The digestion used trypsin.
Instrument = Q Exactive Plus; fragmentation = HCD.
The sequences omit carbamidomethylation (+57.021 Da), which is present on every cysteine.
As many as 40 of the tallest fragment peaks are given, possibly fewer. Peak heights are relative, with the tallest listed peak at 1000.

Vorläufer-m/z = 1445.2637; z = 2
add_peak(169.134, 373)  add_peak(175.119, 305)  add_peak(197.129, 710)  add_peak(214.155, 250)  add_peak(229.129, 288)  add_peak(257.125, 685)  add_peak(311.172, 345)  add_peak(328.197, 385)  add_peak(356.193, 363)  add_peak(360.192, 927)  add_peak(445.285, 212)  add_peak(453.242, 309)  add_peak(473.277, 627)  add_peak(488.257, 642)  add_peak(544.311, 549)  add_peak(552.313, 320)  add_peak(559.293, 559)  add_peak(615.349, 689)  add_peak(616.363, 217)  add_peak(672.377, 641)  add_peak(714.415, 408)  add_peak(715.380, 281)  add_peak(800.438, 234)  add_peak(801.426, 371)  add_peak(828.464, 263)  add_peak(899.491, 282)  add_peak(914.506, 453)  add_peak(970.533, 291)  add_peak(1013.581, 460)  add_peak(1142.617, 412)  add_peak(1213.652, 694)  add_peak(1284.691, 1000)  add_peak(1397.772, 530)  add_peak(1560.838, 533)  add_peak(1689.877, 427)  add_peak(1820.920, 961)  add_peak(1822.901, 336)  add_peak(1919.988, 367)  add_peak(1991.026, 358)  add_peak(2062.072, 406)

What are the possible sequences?
1. VGAGAPVYLAAVMEYLAAEVLELAGNAAR [99%]

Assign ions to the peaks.
175.119 = y1; 488.257 = y5; 559.293 = y6; 672.377 = y7; 801.426 = y8; 914.506 = y9; 1013.581 = y10; 1142.617 = y11; 1213.652 = y12; 1284.691 = y13; 1397.772 = y14; 1560.838 = y15; 1689.877 = y16; 1820.920 = y17; 1919.988 = y18; 1991.026 = y19; 2062.072 = y20; 356.193 = b5; 453.242 = b6; 552.313 = b7; 715.380 = b8; 828.464 = b9; 899.491 = b10; 970.533 = b11; 229.129 = y2-NH3; 328.197 = a5; 169.134 = int(PV-CO); 197.129 = int(PV); 257.125 = int(NAA); 360.192 = int(PVY); 473.277 = int(PVYL); 544.311 = int(PVYLA); 615.349 = int(PVYLAA)